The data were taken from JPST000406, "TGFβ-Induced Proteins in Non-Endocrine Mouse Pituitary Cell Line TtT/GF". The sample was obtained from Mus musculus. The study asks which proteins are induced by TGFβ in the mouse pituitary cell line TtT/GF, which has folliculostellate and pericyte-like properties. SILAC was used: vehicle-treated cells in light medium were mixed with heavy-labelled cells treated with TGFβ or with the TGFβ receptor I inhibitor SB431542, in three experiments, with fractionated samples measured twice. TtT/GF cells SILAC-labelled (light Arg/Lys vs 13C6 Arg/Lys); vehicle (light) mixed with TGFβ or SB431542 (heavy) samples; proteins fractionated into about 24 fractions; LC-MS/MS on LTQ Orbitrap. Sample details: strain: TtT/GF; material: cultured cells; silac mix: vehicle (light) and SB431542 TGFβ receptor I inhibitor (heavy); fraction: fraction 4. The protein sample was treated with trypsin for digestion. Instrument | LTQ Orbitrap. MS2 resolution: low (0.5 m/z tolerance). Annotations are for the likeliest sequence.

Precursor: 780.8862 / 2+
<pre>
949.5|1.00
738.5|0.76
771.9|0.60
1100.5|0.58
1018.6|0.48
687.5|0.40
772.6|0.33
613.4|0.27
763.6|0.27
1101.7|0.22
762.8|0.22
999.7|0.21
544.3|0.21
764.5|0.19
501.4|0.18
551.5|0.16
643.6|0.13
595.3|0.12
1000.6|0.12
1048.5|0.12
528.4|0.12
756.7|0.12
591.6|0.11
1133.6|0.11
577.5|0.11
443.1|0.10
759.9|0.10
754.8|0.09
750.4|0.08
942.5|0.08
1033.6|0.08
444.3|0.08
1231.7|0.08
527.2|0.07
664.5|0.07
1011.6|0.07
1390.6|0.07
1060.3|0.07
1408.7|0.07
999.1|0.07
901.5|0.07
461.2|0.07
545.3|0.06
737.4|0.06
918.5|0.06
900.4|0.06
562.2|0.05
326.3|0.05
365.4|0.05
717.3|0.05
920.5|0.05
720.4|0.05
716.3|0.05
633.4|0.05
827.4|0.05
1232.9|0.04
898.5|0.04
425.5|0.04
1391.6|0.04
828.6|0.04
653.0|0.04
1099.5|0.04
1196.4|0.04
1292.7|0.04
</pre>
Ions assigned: {"y3": 365.4, "b5-H2O": 443.1, "b5": 461.2, "y4": 528.4, "b6-H2O": 544.3, "b6": 562.2, "y5": 643.6, "b8-H2O": 716.3, "b8-NH3": 717.3, "y6-H2O": 738.5, "y6": 756.7, "parent-H2O(2+)": 771.9, "b10-NH3": 901.5, "b10": 918.5, "y8": 942.5, "y9": 999.7, "y9 isotope": 1000.6, "b11": 1033.6, "y10": 1100.5, "y10 isotope": 1101.7, "b12": 1196.4, "y11": 1231.7, "y11 isotope": 1232.9, "b13-NH3": 1292.7, "b14": 1408.7}
Leading candidate: GGNTMTGDAIDYLVK[+6.0201] (secure, 99%)
PTMs: a heavy SILAC label on K15 | Chemical formula: C60[13C]6H107N17O24S | Precursor mass error: -1.2 ppm | Intensity explained: 42% | Cleavages seen: 9 of 14 | Protein match: Collagen alpha-1(XII) chain (Col12a1, Q60847) | Protein's organism: Mus musculus